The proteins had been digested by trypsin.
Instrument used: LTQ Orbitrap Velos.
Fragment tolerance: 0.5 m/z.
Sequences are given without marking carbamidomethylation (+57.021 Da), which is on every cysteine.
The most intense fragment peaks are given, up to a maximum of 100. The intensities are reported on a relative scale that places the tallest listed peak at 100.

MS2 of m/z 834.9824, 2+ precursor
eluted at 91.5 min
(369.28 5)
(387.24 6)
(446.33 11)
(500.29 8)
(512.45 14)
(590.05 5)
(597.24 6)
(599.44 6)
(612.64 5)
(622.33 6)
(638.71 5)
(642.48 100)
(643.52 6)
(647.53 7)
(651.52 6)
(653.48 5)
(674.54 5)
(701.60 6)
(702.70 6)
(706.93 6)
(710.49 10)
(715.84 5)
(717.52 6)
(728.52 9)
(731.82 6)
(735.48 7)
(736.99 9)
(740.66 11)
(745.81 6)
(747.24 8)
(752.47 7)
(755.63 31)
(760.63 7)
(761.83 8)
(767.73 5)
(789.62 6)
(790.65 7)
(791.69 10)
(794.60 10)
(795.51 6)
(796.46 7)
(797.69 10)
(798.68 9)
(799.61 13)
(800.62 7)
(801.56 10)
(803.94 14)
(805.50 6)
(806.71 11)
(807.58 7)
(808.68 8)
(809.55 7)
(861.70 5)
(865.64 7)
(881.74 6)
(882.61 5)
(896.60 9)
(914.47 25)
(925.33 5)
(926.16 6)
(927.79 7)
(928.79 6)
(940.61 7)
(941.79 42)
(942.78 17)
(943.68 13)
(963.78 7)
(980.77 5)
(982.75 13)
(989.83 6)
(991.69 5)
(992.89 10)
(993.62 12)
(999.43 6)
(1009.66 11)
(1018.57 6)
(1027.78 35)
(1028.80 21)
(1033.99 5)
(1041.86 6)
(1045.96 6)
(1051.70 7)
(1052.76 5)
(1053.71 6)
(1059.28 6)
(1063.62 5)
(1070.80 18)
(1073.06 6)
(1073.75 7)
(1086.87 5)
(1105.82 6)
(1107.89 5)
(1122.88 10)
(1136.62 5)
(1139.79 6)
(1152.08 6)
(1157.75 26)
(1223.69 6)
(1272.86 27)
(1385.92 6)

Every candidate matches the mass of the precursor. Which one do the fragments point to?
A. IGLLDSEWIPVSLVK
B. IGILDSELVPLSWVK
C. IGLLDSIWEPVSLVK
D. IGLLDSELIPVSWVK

Result: A, IGLLDSEWIPVSLVK. The matched b and y ions number 14 for A, 9 for B, 10 for C and 10 for D.

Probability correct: 99%
Fragment annotation: y4 446.33, b5 512.45, b6 599.44, y6 642.48, y6 iso1 643.52, b7-H2O 710.49, b7 728.52, y7 755.63, b8-H2O 896.60, b8 914.47, y8 941.79, y8 iso1 942.78, b9-H2O 1009.66, b9 1027.78, b9 iso1 1028.80, y9-NH3 1053.71, y9 1070.80, y10-H2O 1139.79, y10 1157.75, b11 1223.69, y11 1272.86, y12 1385.92